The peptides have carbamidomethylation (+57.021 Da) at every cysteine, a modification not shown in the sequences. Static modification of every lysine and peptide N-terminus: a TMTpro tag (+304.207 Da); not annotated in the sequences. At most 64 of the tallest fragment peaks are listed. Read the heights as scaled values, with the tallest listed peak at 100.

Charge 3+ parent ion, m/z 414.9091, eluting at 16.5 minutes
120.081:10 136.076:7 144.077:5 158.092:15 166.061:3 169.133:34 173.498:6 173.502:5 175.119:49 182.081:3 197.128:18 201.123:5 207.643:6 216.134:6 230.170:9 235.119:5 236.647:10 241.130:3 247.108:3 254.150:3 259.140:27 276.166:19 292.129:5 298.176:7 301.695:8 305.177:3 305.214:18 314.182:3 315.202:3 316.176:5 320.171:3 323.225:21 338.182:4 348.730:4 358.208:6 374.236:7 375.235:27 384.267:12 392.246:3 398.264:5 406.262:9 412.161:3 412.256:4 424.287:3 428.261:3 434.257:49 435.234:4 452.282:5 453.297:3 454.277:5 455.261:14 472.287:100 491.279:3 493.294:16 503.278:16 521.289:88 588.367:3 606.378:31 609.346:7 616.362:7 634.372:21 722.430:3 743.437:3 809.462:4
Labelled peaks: 175.12 [y1], 276.17 [y2], 375.24 [y3], 472.29 [y4], 236.65 [y4++], 609.35 [y5], 305.18 [y5++], 722.43 [y6], 809.46 [y7], 434.26 [b1], 521.29 [b2], 634.37 [b3], 158.09 [y1-NH3], 259.14 [y2-NH3], 358.21 [y3-NH3], 454.28 [y4-H2O], 455.26 [y4-NH3], 503.28 [b2-H2O], 616.36 [b3-H2O], 406.26 [a1], 493.29 [a2], 606.38 [a3], 169.13 [internal-PV-CO], 197.13 [internal-PV], 201.12 [internal-SL], 235.12 [internal-HP], 298.18 [internal-PVT], 320.17 [internal-SLH-H2O], 338.18 [internal-SLH], 435.23 [internal-SLHP], 305.21 [intact tag]
Candidates, best first:
1. ESLHPVTR (prob. 0.99)
Modifications: only the fixed ones | Error: +0.2 ppm | Bonds covered: 7 of 7 | Observed mass: 1241.705 Da

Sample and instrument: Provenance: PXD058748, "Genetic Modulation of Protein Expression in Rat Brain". The sample under study is from Rattus norvegicus. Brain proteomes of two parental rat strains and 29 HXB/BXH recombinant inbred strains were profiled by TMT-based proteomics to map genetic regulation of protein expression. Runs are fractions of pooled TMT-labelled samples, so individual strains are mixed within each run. Sample conditions: material: whole brain. Protein digestion was performed with trypsin. Peptides were fragmented with HCD and the spectra were recorded on Orbitrap Fusion.